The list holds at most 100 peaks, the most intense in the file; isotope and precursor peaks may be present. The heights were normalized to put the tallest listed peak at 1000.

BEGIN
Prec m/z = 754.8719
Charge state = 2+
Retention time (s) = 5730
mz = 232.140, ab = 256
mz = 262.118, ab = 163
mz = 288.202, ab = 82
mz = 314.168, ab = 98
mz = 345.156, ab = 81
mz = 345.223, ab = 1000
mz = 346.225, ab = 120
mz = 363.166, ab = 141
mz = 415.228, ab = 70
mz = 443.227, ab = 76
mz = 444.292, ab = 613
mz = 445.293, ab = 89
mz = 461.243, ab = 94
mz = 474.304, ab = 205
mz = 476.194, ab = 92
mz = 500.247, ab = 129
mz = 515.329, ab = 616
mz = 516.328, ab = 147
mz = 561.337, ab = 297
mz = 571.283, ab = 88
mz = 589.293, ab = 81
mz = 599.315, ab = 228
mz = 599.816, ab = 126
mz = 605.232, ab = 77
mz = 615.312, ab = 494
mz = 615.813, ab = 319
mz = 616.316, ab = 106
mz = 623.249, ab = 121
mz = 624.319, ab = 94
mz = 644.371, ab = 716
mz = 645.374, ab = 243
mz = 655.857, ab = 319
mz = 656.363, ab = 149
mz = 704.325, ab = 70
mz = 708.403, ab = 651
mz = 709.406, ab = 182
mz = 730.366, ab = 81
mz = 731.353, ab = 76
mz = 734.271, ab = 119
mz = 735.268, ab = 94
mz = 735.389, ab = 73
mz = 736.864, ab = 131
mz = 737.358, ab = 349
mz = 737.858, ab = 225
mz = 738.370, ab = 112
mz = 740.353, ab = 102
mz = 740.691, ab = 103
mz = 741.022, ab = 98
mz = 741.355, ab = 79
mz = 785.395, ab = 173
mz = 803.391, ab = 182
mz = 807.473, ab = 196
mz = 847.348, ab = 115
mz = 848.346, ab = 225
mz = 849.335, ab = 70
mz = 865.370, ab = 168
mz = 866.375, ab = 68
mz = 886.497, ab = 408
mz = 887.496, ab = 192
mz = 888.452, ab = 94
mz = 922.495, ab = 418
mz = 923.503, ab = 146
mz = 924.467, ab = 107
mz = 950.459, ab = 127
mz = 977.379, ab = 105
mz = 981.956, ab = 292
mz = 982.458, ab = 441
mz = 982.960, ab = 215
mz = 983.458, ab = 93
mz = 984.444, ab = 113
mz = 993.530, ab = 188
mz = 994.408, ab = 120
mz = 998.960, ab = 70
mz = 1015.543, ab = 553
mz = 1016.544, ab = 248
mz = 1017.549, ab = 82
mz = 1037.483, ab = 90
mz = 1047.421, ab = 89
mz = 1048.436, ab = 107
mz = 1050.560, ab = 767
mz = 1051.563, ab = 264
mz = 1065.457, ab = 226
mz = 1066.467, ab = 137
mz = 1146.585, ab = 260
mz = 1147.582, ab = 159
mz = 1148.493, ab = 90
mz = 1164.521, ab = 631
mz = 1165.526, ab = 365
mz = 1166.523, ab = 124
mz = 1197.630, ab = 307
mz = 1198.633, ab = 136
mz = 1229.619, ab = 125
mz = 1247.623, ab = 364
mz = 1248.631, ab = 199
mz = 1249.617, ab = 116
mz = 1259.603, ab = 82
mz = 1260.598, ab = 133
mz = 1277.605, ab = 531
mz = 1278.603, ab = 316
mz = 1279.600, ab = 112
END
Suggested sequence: FNTMEEIEAVIGR
Estimated confidence: 99%
Mods: none | Bonds covered: 9 of 12 | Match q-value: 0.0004 | Measured neutral mass: 1507.729 Da | Order taken from the database: F1-N2, E6-I7, G12-R13
Fragment ions: y2 232.14 | y3 345.22 | y4 444.29 | y5 515.33 | y6 644.37 | y8 886.50 | y9 1015.54 | y10 1146.59 | y11 1247.62 | y11 2+ 624.32 | b2 262.12 | b3 363.17 | b5 623.25 | b7 865.37 | b8 994.41 | b9 1065.46 | b10 1164.52 | b11 1277.61 | y11-H2O 1229.62 | y11-H2O 2+ 615.31 | b3-H2O 345.16 | b4-H2O 476.19 | b5-H2O 605.23 | b7-NH3 848.35 | b9-NH3 1048.44 | b11-H2O 1259.60 | a11 1249.62 | internal-IEA 314.17 | y3 iso1 346.23 | y4 iso1 445.29 | y5 iso1 516.33 | y11-H2O 2+ iso1 615.81 | y11-H2O 2+ iso2 616.32 | y6 iso1 645.37 | b7 iso1 866.38 | y8 iso1 887.50 | y9 iso1 1016.54 | y9 iso2 1017.55 | b9 iso1 1066.47 | y10 iso1 1147.58 | b10 iso1 1165.53 | b10 iso2 1166.52 | y11 iso1 1248.63 | b11 iso1 1278.60 | b11 iso2 1279.60

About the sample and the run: Proteins were subjected to digestion with trypsin. The spectra come from LTQ Orbitrap Velos, and fragmentation was by CID.